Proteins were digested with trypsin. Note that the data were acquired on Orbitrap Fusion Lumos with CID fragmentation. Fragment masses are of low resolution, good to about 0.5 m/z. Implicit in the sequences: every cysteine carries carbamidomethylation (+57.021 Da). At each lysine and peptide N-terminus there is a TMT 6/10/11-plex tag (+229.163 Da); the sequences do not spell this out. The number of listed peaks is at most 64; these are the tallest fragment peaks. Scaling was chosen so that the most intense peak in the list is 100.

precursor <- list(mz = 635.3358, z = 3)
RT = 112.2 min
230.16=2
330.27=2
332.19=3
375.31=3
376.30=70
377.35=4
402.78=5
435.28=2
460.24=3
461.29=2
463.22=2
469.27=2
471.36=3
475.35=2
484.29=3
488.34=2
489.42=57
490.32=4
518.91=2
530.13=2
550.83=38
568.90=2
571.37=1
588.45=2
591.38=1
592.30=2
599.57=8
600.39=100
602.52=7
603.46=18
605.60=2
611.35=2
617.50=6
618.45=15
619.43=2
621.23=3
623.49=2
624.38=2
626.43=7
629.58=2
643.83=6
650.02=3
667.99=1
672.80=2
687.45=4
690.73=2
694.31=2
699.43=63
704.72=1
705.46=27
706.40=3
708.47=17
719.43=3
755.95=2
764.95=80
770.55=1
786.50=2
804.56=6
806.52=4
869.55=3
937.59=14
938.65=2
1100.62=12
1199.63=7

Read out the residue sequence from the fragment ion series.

Precursor m/z 635.3358 at 3+ works out to 1902.986 Da neutral mass.

The y series goes from the C-terminus, and its starting value is water plus a proton (19.018):
y1 376.30: +357.28 = K(+229.16)
y2 489.42: +113.12 = L/I
y3 618.45: +129.03 = E
y4 705.46: +87.01 = S
y5 804.56: +99.10 = V
Taking the last y ion from MH+ leaves 1099.43 = a stretch that the mass alone does not identify

b-ion ladder, read starting at the N-terminus, from a single proton (1.007):
b2 490.32: +489.31 = a mass that would fit E + M, or F + L/I, or L/I + M(+15.99), or P + Y, after taking off the terminal +229.16
b3 591.38: +101.06 = T
b4 719.43: +128.05 = Q
b5 806.52: +87.09 = S
b6 937.59: +131.07 = M
b7 1100.62: +163.03 = Y
b8 1199.63: +99.01 = V

The steps fix (489.31 Da)TQSMYVSELK, where a mass stands for residues that they leave open. L stands for leucine or isoleucine, which have the same mass.

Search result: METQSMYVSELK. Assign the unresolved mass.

Gap 489.31 -> [TMT6plex]-ME (489.246)
The peptide's calculated mass is 1902.984 Da.

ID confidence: 99%
Peak identities:
- y1, 376.30
- y1 iso1, 377.35
- y5^2, 402.78
- b6-18^2, 460.24
- b6^2, 469.27
- y2-18, 471.36
- y6^2, 484.29
- y2, 489.42
- b2, 490.32
- b7^2, 550.83
- b3, 591.38
- b8^2, 600.39
- y3, 618.45
- y3 iso1, 619.43
- b9^2, 643.83
- y4-18, 687.45
- y4, 705.46
- y4 iso1, 706.40
- b4, 719.43
- b11^2, 764.95
- y5, 804.56
- b5, 806.52
- b6, 937.59
- b6 iso1, 938.65
- b7, 1100.62
- b8, 1199.63